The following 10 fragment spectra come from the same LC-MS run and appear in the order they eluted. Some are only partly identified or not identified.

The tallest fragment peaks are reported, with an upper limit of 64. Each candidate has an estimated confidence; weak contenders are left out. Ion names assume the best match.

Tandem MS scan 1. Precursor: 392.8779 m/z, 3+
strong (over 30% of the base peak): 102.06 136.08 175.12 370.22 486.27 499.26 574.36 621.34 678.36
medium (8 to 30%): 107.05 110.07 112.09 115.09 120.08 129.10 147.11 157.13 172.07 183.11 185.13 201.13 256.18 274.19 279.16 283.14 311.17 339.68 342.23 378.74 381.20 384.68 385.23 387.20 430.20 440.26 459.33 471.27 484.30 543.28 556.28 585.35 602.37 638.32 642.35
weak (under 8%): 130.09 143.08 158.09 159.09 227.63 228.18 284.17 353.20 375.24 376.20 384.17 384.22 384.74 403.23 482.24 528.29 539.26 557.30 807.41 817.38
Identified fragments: 175.12 -> y1 | 274.19 -> y2 | 375.24 -> y3 | 621.34 -> y5 | 311.17 -> y5^2 | 678.36 -> y6 | 339.68 -> y6^2 | 807.41 -> y7 | 256.18 -> b2 | 370.22 -> b3 | 499.26 -> b4 | 556.28 -> b5 | 158.09 -> y1-NH3 | 440.26 -> y4-H2O | 353.20 -> b3-NH3 | 482.24 -> b4-NH3 | 539.26 -> b5-NH3 | 228.18 -> a2 | 342.23 -> a3 | 471.27 -> a4 | 387.20 -> parent-NH3^3 | 183.11 -> int TV-H2O | 201.13 -> int TV | 102.06 -> Imm-E | 112.09 -> Imm-R-NH3 | 136.08 -> Imm-Y
Ranking:
* RVNEGYT[Dehydrated]TVR [high, 85%]
* RVNEGYTT[Dehydrated]VR [very low, 5%]

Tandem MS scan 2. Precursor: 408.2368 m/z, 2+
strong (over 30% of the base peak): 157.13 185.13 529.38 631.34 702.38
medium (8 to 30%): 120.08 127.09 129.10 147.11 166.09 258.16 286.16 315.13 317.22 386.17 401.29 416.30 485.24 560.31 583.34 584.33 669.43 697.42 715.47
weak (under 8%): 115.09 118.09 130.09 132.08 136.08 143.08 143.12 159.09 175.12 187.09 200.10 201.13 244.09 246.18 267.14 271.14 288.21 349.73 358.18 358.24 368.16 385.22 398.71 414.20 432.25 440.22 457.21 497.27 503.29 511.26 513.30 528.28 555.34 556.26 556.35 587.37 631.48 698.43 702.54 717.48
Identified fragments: 147.11 -> y1 | 246.18 -> y2 | 317.22 -> y3 | 432.25 -> y4 | 503.29 -> y5 | 560.31 -> y6 | 631.34 -> y7 | 702.38 -> y8 | 185.13 -> b2 | 129.10 -> y1-H2O | 130.09 -> y1-NH3 | 157.13 -> a2 | 115.09 -> int AA-CO | 143.08 -> int AA | 200.10 -> int AAG | 244.09 -> int GAD | 271.14 -> int AAGA | 315.13 -> int AGAD
Ranking:
* IAAGADAVK [very high, 99%]

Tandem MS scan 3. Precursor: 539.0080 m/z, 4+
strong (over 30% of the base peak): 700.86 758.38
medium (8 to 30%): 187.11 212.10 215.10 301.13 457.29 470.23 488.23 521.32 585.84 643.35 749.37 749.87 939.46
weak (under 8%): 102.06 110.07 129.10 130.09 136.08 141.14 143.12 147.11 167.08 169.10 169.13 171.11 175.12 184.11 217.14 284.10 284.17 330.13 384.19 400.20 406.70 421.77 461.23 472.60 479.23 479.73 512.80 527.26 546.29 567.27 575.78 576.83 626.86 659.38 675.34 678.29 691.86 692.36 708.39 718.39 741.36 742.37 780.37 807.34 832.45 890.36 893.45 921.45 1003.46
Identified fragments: 147.11 -> y1 | 284.17 -> y2 | 741.36 -> y6 | 939.46 -> y8 | 470.23 -> y8^2 | 527.26 -> y9^2 | 575.78 -> y10^2 | 384.19 -> y10^3 | 301.13 -> b2 | 400.20 -> b3 | 678.29 -> b5 | 807.34 -> b6 | 1003.46 -> b8 | 129.10 -> y1-H2O | 130.09 -> y1-NH3 | 921.45 -> y8-H2O | 461.23 -> y8-H2O^2 | 567.27 -> y10-NH3^2 | 102.06 -> Imm-E | 110.07 -> Imm-H | 136.08 -> Imm-Y
Ranking:
* YHVYDET[Dehydrated]IPNPTDENVHK [high, 85%]

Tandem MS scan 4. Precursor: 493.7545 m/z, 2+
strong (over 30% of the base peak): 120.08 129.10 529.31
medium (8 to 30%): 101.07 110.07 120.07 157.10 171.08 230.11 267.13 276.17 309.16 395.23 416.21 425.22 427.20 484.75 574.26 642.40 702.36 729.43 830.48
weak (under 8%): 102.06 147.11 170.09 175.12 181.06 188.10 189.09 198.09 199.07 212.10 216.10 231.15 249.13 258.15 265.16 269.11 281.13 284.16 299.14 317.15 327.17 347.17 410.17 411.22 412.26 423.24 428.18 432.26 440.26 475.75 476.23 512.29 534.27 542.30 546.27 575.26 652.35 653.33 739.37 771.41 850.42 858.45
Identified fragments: 120.07 -> y1 | 267.13 -> y2 | 395.23 -> y3 | 542.30 -> y4 | 771.41 -> y6 | 858.45 -> y7 | 216.10 -> b2 | 317.15 -> b3 | 102.06 -> y1-H2O | 249.13 -> y2-H2O | 652.35 -> y5-H2O | 653.33 -> y5-NH3 | 327.17 -> y5-NH3^2 | 198.09 -> b2-H2O | 199.07 -> b2-NH3 | 299.14 -> b3-H2O | 427.20 -> b4-H2O | 428.18 -> b4-NH3 | 574.26 -> b5-H2O | 575.26 -> b5-NH3 | 702.36 -> b6-H2O | 850.42 -> b7-NH3 | 425.22 -> b7-H2O^2 | 101.07 -> a1 | 188.10 -> a2 | 484.75 -> parent-H2O^2 | 120.08 -> Imm-F
Ranking:
* QSTQFKFT [very high, 99%]

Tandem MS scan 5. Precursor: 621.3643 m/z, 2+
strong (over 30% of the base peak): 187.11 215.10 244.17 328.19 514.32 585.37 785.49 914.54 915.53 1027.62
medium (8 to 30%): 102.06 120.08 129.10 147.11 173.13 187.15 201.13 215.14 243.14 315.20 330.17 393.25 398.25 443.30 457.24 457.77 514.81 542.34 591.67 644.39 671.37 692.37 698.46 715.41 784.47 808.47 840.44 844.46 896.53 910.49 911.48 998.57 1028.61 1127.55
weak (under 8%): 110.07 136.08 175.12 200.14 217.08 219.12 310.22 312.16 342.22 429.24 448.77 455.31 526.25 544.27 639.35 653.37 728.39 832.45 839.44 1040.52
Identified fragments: 147.11 -> y1 | 244.17 -> y2 | 315.20 -> y3 | 443.30 -> y4 | 585.37 -> y6 | 698.46 -> y7 | 785.49 -> y8 | 393.25 -> y8^2 | 914.54 -> y9 | 457.77 -> y9^2 | 1027.62 -> y10 | 514.32 -> y10^2 | 215.10 -> b2 | 328.19 -> b3 | 457.24 -> b4 | 544.27 -> b5 | 728.39 -> b7 | 998.57 -> b10 | 129.10 -> y1-H2O | 896.53 -> y9-H2O | 448.77 -> y9-H2O^2 | 526.25 -> b5-H2O | 639.35 -> b6-H2O | 910.49 -> b9-NH3 | 187.11 -> a2 | 173.13 -> int SL-CO | 200.14 -> int AK | 201.13 -> int SL | 215.14 -> int LE-CO | 217.08 -> int ES | 243.14 -> int LE | 312.16 -> int LES-H2O | 330.17 -> int LES | 342.22 -> int AAKA | 102.06 -> Imm-E
Ranking:
* DVLESLAAKAPK [very high, 99%]

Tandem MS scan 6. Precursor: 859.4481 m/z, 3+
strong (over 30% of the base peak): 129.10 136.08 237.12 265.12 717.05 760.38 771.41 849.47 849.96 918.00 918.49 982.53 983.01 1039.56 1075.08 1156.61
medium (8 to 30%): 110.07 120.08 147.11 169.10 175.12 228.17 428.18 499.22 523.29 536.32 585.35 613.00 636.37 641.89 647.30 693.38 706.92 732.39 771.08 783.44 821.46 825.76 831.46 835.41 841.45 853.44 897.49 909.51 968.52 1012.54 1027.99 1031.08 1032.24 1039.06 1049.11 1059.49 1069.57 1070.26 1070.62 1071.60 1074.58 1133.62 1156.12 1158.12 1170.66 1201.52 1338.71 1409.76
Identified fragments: 175.12 -> y1 | 849.47 -> y15^2 | 918.00 -> y16^2 | 982.53 -> y17^2 | 1039.06 -> y18^2 | 1074.58 -> y19^2 | 1156.12 -> y20^2 | 771.08 -> y20^3 | 265.12 -> b2 | 428.18 -> b3 | 499.22 -> b4 | 237.12 -> a2 | 853.44 -> parent-NH3^3 | 110.07 -> Imm-H | 120.08 -> Imm-F | 136.08 -> Imm-Y | 771.41 -> y20^3 isotope | 1039.56 -> y18^2 isotope | 1075.08 -> y19^2 isotope
Ranking:
* TYYALEHGFNSRLDEVHAAILR via the M+1 peak [moderate, 80%]
* TYYALEHGFN[Deamidated]SRLDEVHAAILR [very low, 10%]

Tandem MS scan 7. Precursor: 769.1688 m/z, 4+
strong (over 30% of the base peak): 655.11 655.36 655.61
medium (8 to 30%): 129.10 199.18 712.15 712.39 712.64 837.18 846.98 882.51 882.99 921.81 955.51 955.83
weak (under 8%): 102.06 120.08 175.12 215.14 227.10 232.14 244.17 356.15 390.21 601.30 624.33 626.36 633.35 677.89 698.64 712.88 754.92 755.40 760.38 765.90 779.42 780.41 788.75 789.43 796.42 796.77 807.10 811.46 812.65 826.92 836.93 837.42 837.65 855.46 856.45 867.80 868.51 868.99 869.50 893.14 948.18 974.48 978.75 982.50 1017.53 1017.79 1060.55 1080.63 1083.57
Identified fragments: 244.17 -> y2 | 626.36 -> y6 | 855.46 -> y9 | 1083.57 -> y11 | 601.30 -> b5 | 677.89 -> b13^2 | 754.92 -> b15^2 | 811.46 -> b16^2 | 846.98 -> b17^2 | 882.51 -> b18^2 | 129.10 -> y1-H2O | 102.06 -> Imm-E
Ranking:
* RLTDDIRGLVSAGPGLAAPEEVGATPAVDPK via the M+1 peak [high, 90%]

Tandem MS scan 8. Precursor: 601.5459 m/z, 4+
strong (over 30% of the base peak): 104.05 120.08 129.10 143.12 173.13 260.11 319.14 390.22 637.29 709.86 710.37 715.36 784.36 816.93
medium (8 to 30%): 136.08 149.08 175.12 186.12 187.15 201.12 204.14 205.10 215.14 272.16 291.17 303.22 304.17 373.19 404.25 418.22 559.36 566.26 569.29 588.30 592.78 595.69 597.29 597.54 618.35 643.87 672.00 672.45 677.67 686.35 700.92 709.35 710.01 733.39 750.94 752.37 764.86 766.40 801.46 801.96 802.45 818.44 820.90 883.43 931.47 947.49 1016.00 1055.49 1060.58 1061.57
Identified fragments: 204.14 -> y2 | 291.17 -> y3 | 404.25 -> y4 | 618.35 -> y6 | 733.39 -> y7 | 820.90 -> y14^2 | 1016.00 -> y17^2 | 677.67 -> y17^3 | 715.36 -> y18^3 | 260.11 -> b2 | 373.19 -> b3 | 129.10 -> y1-H2O | 186.12 -> y2-H2O | 597.29 -> parent-NH3^4 | 104.05 -> Imm-M | 120.08 -> Imm-F | 597.54 -> parent-NH3^4 isotope
Ranking:
* MQLFDKLEEIQEKDDVISGK with a calcium ion in place of two protons (+37.947 Da); the site is not settled [low, 40%]

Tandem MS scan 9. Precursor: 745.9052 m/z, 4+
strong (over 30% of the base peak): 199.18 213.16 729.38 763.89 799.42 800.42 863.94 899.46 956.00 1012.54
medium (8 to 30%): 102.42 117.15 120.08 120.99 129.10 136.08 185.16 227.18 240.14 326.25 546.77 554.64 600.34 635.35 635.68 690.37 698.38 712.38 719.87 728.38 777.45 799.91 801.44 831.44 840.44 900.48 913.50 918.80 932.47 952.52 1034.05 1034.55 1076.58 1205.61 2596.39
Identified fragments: 600.34 -> y6 | 729.38 -> y7 | 800.42 -> y8 | 913.50 -> y9 | 1076.58 -> y10 | 1205.61 -> y11 | 227.18 -> b2 | 712.38 -> b12^2 | 831.44 -> b14^2 | 554.64 -> b14^3 | 952.52 -> b16^2 | 635.35 -> b16^3 | 1034.05 -> b17^2 | 129.10 -> y1-H2O | 199.18 -> a2 | 136.08 -> Imm-Y | 635.68 -> b16^3 isotope | 1034.55 -> b17^2 isotope
Ranking:
* ILSEMRDKHTVLHTLEYLAEALDGPK via the M+1 peak [high, 90%]

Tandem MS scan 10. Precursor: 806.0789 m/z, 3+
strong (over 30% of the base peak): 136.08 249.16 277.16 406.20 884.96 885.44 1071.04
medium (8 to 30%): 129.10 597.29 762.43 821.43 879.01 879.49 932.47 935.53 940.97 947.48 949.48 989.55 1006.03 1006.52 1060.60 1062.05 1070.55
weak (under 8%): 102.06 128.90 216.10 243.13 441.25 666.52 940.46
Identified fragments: 597.29 -> y5 | 940.46 -> y8 | 884.96 -> y17^2 | 949.48 -> y18^2 | 1006.03 -> y19^2 | 1070.55 -> y20^2 | 277.16 -> b2 | 406.20 -> b3 | 940.97 -> y18-NH3^2 | 249.16 -> a2 | 216.10 -> int SQ | 243.13 -> int IE | 102.06 -> Imm-E | 136.08 -> Imm-Y | 1006.52 -> y19^2 isotope | 1071.04 -> y20^2 isotope
Ranking:
* YIELEGAGSIDSIKETLLSQLD + a sodium ion in place of a proton (+21.982 Da) (site open) [low, 40%]

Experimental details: The sample was digested using trypsin. Data were collected with HCD fragmentation on Orbitrap Exploris 480.